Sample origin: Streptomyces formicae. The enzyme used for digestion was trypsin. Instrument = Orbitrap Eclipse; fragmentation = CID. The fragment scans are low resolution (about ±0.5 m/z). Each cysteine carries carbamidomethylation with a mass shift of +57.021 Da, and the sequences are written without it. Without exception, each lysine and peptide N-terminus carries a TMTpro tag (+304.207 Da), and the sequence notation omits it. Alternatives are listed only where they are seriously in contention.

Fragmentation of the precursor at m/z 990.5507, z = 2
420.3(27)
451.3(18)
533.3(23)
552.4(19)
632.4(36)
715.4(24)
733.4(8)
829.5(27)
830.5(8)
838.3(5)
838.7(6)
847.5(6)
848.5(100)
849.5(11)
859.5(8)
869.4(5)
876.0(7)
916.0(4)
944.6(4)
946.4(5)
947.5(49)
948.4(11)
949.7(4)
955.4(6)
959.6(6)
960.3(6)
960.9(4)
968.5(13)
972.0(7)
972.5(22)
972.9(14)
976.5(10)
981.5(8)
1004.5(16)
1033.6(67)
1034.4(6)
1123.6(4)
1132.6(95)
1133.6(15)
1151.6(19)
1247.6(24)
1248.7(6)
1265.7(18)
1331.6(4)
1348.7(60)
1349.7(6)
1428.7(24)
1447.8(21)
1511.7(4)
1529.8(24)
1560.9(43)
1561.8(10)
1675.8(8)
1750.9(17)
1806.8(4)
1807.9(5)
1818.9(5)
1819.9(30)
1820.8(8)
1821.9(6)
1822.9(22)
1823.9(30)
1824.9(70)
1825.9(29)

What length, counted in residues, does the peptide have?
12 residues.

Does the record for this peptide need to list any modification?
Modifications to report: none.

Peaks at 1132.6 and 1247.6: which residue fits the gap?
Peak-to-peak difference 115.0; matches aspartate (D), residue mass 115.0.

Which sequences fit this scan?
- DLVTDVGFNYTK: very strong, 99%

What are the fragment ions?
451.3 y1 +K; 552.4 y2 +T; 829.5 y4 +NY; 976.5 y5 +F; 1033.6 y6 +G; 1132.6 y7 +V; 1247.6 y8 +D; 1348.7 y9 +T; 1447.8 y10 +V; 1560.9 y11 +L; 420.3 b1 +D; 533.3 b2 +L; 632.4 b3 +V; 733.4 b4 +T; 848.5 b5 +D; 947.5 b6 +V; 1004.5 b7 +G; 1151.6 b8 +F; 1265.7 b9 +N; 1428.7 b10 +Y; 1529.8 b11 +T; 959.6 y5-NH3; 1331.6 y9-NH3; 1511.7 b11-H2O; 1123.6 a8; 715.4 y3 or b4-H2O; 981.5 precursor-H2O^2; 849.5 b5+i; 948.4 b6+i; 1034.4 y6+i; 1349.7 y9+i; 1561.8 y11+i

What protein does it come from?
Succinate dehydrogenase iron-sulfur protein (KY5_5205c, A0A291QFI7), residues 100 to 111.